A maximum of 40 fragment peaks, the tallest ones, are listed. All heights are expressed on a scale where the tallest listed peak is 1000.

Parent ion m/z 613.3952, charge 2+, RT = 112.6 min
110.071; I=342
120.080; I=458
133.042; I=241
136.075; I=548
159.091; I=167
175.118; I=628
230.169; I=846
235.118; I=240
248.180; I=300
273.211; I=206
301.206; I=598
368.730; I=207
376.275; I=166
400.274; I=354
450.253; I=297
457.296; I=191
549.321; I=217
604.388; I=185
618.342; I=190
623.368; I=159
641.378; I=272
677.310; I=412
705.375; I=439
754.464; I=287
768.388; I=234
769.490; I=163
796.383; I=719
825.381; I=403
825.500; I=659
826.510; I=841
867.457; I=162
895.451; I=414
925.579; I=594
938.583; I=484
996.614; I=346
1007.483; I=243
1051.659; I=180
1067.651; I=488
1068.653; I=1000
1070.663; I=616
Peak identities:
- 175.118: y1 +R
- 769.490: y7
- 826.510: y8 +G
- 925.579: y9 +V
- 301.206: b1 +[+229.1629]-A
- 400.274: b2 +V
- 457.296: b3 +G
- 641.378: b5 +PS
- 754.464: b6 +L
- 825.500: b7 +A
- 938.583: b8 +L
- 1051.659: b9 +L
- 623.368: b5-H2O
- 273.211: a1
- 604.388: parent-H2O^2+
- 230.169: whole tag
Best hit: [+229.1629]-AVGPSLALLR
Match confidence: very strong, 99%
PTMs: a TMT 6/10/11-plex tag on the N-terminus
Molecular formula: C53[13C]4H101N14[15N]O14
Theoretical neutral mass: 1224.7757 Da
Precursor error: +0.1 ppm
Bonds covered: 8 of 9
From protein: Protein FAM151A (FAM151A, A0ABI7YS76)
Protein's organism: Felis catus
Precursor neutral mass: 1224.776 Da
Order not shown by the fragments: P4-S5

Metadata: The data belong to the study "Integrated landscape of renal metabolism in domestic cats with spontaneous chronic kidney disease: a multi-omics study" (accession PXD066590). Organism: Felis catus. Sample conditions: material: kidney cortex. Cleaved with trypsin. The peptides were measured on Orbitrap Fusion Lumos.